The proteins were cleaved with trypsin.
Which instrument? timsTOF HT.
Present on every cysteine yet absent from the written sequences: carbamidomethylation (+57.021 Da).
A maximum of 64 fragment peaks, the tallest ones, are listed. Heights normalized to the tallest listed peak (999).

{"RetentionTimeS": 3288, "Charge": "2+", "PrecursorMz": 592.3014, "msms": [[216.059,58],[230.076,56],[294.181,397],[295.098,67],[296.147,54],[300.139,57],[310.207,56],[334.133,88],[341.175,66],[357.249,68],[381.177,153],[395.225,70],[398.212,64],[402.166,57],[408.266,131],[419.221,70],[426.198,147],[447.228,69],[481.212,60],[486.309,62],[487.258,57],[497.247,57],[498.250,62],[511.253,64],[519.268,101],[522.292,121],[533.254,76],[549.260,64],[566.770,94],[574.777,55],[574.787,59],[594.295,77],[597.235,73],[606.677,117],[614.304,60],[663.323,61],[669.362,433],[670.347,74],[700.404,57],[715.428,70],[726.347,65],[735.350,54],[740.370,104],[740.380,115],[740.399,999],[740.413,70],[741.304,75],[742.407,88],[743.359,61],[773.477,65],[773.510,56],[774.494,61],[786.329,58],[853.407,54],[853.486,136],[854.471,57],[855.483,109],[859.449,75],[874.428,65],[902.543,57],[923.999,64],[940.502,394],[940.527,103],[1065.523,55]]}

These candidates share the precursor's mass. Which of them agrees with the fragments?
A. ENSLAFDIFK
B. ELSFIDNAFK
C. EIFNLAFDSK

Answer: A
Matching the b and y ions to the spectrum gives 5 for A, 2 for B and 0 for C.

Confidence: 99%
Peak identities:
294.18  y2
522.29  y4
669.36  y5
740.40  y6
853.49  y7
519.27  y9-NH3^2
426.20  b4-H2O
447.23  LAFD internal